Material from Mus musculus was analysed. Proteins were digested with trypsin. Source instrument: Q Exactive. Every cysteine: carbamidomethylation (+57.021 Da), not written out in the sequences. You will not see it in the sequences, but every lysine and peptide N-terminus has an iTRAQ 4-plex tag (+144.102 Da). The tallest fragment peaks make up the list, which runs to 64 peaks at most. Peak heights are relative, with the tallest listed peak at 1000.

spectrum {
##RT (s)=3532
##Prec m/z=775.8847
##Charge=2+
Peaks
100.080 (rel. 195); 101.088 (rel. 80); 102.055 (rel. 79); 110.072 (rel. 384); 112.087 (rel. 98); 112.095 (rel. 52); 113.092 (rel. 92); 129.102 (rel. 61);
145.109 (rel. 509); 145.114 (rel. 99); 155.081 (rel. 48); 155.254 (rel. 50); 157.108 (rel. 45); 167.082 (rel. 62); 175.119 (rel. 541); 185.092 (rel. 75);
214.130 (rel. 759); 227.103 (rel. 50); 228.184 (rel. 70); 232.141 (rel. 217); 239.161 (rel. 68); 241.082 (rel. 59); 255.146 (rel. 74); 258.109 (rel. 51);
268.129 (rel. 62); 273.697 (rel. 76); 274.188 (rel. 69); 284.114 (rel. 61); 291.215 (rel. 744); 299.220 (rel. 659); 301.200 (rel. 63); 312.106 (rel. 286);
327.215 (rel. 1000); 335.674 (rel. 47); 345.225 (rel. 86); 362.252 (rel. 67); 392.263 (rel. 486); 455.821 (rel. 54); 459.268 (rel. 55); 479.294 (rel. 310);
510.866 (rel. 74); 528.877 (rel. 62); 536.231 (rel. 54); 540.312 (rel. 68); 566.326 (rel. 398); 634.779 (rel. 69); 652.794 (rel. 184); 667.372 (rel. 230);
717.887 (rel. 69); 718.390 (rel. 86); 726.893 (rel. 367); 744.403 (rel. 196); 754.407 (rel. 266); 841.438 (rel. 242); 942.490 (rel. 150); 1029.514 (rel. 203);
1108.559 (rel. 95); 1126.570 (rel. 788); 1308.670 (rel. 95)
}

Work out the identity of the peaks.
291.215 y1, 392.263 y2, 479.294 y3, 566.326 y4, 667.372 y5, 754.407 y6, 841.438 y7, 942.490 y8, 1029.514 y9, 1126.570 y10, 312.106 b1, 274.188 y1-NH3, 1108.559 y10-H2O, 327.215 b2-H3PO4, 284.114 a1, 726.893 parent-H3PO4++, 167.082 internal-PS-H2O, 185.092 internal-PS, 145.109 cleaved tag

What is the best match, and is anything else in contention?
S[+79.9663]LPSTSSTSSTK
Reliability: 99%

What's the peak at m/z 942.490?
m/z 942.490: y8, the last 8 residues (TSSTSSTK), charge 1+.

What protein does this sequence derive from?
Nuclear factor 1 A-type (Nfia, Q02780), residues 288 to 299.

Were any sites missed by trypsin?
The peptide contains none.